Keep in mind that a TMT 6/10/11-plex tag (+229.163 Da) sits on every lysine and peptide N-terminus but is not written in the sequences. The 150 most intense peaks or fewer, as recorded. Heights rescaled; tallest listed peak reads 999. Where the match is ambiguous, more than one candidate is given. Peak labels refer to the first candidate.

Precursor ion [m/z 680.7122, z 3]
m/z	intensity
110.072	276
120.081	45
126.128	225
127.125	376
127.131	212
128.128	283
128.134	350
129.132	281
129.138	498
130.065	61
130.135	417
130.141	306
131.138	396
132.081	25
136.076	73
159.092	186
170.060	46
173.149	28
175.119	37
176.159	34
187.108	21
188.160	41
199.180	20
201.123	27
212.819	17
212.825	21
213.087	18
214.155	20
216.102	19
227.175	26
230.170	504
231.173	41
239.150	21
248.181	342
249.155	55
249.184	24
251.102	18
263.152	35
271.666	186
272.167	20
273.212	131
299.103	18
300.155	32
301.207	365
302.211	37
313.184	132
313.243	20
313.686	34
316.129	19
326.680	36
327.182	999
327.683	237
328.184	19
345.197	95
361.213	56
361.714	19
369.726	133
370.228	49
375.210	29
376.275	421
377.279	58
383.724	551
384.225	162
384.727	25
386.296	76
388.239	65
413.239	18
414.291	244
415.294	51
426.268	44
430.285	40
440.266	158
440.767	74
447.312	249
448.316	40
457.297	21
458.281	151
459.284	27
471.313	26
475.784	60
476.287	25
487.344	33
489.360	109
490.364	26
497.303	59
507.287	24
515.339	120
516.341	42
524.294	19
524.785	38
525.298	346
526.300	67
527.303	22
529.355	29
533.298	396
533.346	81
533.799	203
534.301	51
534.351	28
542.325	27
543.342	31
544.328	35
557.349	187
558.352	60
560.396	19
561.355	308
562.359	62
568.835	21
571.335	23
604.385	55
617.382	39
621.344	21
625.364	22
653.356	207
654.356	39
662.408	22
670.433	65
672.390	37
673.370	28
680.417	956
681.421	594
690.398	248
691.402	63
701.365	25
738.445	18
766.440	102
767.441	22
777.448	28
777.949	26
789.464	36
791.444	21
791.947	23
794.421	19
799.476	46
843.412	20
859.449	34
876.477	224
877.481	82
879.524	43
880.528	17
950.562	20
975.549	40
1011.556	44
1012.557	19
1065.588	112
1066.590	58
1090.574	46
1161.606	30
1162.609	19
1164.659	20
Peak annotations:
mz,ion
110.072,imm H
126.128,reporter ion
127.125,reporter ion
127.131,reporter ion
128.128,reporter ion
128.134,reporter ion
129.132,reporter ion
129.138,reporter ion
130.135,reporter ion
130.141,reporter ion
131.138,reporter ion
159.092,imm W
199.180,int. LL-CO
227.175,int. LL
230.170,whole tag
231.173,whole tag isotope
263.152,b3 2+
273.212,a1
300.155,int. LAD
301.207,b1
302.211,b1 isotope
316.129,int. WE
327.182,b4 2+
327.683,b4 2+ isotope
328.184,b4 2+ 2nd isotope
375.210,b5-NH3 2+
376.275,y1
377.279,y1 isotope
383.724,b5 2+
384.225,b5 2+ isotope
384.727,b5 2+ 2nd isotope
388.239,b2
413.239,int. LLAD
426.268,int. QLLA
430.285,y2-NH3
440.266,b6 2+
440.767,b6 2+ isotope
447.312,y2
448.316,y2 isotope
475.784,b7 2+
476.287,b7 2+ isotope
497.303,a3
507.287,b3-H2O
524.294,b8-H2O 2+
524.785,b8-NH3 2+
525.298,b3
526.300,b3 isotope
527.303,b3 2nd isotope
533.298,b8 2+
533.799,b8 2+ isotope
534.301,b8 2+ 2nd isotope
543.342,y3-H2O
544.328,y3-NH3
561.355,y3
562.359,y3 isotope
625.364,a4
653.356,b4
654.356,b4 isotope
672.390,y4-H2O
673.370,y4-NH3
690.398,y4
691.402,y4 isotope
738.445,a5
766.440,b5
767.441,b5 isotope
859.449,y5-NH3
876.477,y5
877.481,y5 isotope
879.524,b6
880.528,b6 isotope
950.562,b7
975.549,y6
1065.588,b8
1066.590,b8 isotope
1090.574,y7
1161.606,y8
1162.609,y8 isotope
1164.659,b9
Candidates, best first:
- ASHQLLADVWENAK [almost certain]
Modified residues: only the fixed ones
Molecular formula: C86[13C]8H148N22[15N]2O26
Theoretical neutral mass: 2039.1206 Da
Bonds covered: 13 of 13
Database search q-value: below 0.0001
From protein: NAD(P)(+)--arginine ADP-ribosyltransferase (ART3, A0A3Q2HBN1)
Residues: 65-78
Species: Equus caballus
Neutral mass: 2039.115 Da

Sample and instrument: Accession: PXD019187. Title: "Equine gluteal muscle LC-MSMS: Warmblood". Source species: Equus caballus. Sample conditions: strain: Warmblood; material: gluteus medius muscle; mixed groups: myofibrillar myopathy and control horses in one TMT10 set; extract: RIPA buffer protein extract, tryptic peptides. Protein cleavage by trypsin. Acquisition instrument: Q Exactive HF.